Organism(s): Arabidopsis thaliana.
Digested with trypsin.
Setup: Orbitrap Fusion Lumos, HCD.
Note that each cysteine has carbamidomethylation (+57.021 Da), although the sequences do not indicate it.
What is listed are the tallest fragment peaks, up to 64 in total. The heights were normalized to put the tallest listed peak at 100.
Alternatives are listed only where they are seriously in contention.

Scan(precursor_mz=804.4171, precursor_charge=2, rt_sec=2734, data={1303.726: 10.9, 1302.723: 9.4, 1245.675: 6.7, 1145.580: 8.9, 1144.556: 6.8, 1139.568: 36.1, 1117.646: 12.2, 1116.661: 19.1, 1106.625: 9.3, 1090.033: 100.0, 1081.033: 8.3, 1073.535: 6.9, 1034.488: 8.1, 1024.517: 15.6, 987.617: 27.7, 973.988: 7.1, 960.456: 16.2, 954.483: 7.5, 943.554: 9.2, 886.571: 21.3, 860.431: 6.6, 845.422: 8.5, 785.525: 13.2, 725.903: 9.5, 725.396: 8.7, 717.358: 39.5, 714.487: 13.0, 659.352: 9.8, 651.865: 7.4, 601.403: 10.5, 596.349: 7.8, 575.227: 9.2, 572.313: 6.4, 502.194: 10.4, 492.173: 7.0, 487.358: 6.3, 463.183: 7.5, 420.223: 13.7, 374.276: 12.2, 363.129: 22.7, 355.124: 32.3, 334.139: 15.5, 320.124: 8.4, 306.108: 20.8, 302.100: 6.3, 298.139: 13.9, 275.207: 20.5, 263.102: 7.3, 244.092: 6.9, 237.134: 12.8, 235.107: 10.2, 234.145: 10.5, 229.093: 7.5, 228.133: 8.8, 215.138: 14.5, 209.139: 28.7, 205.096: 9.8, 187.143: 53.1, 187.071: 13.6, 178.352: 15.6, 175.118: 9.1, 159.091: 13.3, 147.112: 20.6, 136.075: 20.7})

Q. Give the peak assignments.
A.
147.11 y1 +K
275.21 y2 +K
374.28 y3 +V
487.36 y4 +I
601.40 y5 +N
714.49 y6 +L
785.53 y7 +A
886.57 y8 +T
987.62 y9 +T
1116.66 y10 +E
1302.72 y12 +GE
651.87 y12++
725.40 y13++ +F
306.11 b2 +(carb)-DF
363.13 b3 +G
492.17 b4 +E
334.14 internal FGE
463.18 internal FGEE
725.90 y13++ M+1
1303.73 y12 M+1

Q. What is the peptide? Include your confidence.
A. (carb)-DFGEETTALNIVKK
ID confidence: 0.85
Alternatives: -

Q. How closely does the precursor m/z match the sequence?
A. m/z (calc) = 804.4174; error = -0.4 ppm.

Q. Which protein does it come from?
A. Small ribosomal subunit protein eS12y (RPS12C, Q9SKZ3), residues 126 to 139.

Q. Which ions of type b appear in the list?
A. b2, b3 and b4.

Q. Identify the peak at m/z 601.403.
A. m/z: 601.403 | Ion: y5 | Description: the last 5 residues (NIVKK), charge 1+